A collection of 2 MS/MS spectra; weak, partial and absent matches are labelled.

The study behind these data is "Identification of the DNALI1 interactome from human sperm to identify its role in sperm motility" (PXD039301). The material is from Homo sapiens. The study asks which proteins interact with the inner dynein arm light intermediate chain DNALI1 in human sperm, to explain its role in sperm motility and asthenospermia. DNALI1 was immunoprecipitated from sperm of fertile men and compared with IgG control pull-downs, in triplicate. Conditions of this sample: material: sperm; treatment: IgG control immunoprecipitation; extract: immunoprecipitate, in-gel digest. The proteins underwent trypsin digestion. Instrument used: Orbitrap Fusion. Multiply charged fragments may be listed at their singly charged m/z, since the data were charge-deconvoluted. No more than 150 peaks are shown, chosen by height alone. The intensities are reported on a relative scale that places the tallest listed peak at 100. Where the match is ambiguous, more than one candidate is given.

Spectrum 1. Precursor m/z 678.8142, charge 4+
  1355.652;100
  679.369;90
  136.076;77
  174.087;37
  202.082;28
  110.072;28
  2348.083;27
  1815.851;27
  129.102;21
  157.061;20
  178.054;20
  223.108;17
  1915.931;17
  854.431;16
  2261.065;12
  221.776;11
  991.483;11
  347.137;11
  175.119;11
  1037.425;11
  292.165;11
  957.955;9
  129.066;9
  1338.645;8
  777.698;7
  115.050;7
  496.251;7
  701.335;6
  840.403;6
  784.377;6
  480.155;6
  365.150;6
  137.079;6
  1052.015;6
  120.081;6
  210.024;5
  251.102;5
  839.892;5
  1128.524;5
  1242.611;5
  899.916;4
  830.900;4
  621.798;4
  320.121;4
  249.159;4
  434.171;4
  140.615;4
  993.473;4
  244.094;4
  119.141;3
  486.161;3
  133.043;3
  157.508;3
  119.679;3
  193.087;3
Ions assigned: 110.072: immonium H | 120.081: immonium F | 133.043: immonium C(cam) | 136.076: immonium Y | 137.079: immonium Y isotope | 174.087: a2 | 175.119: y1 | 202.082: b2 | 223.108: SY-CO internal | 251.102: SY internal | 347.137: b3-H2O | 365.150: b3 | 434.171: b4-H2O | 496.251: y4 | 621.798: y10^2 | 830.900: y14-H2O^2 | 839.892: y14^2 | 854.431: y7 | 899.916: y15-NH3^2 | 957.955: y16^2 | 991.483: y8 | 1242.611: y10 | 1815.851: y15 | 2261.065: y19 | 2348.083: y20
Best candidate: NSYSC(cam)SVVHEGLHNHHTTK(fo)SFSR [0.65]; else NSYSC(cam)SVVHEGLHNHHT(fo)TKSFSR [0.10]; else NSYSC(cam)SVVHEGLHNHHTT(fo)KSFSR [0.10]
The site of the modification is ambiguous.

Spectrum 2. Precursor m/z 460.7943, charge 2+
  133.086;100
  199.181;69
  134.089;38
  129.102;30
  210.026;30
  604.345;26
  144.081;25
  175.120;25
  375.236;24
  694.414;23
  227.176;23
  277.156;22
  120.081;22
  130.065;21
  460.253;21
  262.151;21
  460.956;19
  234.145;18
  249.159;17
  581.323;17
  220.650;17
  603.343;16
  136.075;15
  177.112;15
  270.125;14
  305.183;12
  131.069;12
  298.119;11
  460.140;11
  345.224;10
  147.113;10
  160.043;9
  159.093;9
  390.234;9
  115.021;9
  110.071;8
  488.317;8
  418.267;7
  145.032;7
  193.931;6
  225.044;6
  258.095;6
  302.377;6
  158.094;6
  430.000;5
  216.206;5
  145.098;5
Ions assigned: 129.102: y1-H2O | 136.075: immonium Y | 147.113: y1 | 199.181: a2 | 227.176: b2 | 234.145: y2 | 418.267: y4 | 694.414: y6
Best candidate: LILYALSK [0.85]